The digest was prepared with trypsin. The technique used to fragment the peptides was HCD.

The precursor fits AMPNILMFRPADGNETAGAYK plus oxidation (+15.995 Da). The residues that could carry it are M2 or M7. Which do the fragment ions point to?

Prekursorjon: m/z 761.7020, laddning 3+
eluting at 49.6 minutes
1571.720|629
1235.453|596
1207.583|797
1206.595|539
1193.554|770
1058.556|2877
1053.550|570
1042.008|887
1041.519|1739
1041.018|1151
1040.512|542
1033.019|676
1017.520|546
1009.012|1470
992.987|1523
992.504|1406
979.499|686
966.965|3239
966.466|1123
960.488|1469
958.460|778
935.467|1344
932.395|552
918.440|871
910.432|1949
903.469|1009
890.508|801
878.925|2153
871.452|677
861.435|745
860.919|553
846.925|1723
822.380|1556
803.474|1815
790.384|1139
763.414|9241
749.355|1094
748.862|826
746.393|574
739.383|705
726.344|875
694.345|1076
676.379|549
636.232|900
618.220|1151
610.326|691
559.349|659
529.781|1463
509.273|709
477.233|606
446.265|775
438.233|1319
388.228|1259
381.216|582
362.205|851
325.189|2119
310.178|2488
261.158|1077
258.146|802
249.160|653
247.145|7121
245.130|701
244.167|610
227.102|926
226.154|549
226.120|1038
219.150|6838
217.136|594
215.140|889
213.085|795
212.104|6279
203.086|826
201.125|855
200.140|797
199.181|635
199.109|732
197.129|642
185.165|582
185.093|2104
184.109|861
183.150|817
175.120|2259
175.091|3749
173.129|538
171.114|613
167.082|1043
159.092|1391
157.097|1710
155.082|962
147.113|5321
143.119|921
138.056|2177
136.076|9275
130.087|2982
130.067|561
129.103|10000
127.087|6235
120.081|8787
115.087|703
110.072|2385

The ion evidence from y15(2+) at 822.380, y17(2+) at 935.467 and y19(2+) at 1041.018 matches a modified M7 and not a modification on M2. Modified at M7: AMPNILM(+15.99)FRPADGNETAGAYK.

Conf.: high, 99%
Peak assignments: F immonium 120.081 | y1-H2O 129.103 | y1-NH3 130.087 | Y immonium 136.076 | y1 147.113 | a2 175.091 | b2 203.086 | y2 310.178 | internal-PNI 325.189 | y3 381.216 | y4 438.233 | y5 509.273 | y6 610.326 | y19(3+) 694.345 | y14(2+) 748.862 | y15-CH4SO(2+) 790.384 | y15(2+) 822.380 | y16-CH4SO(2+) 846.925 | y16(2+) 878.925 | y17-CH4SO(2+) 903.469 | y9 910.432 | y17(2+) 935.467 | y19-CH4SO(2+) 1009.012 | y19(2+) 1041.018 | y19(2+) isotope 1041.519 | y12 1193.554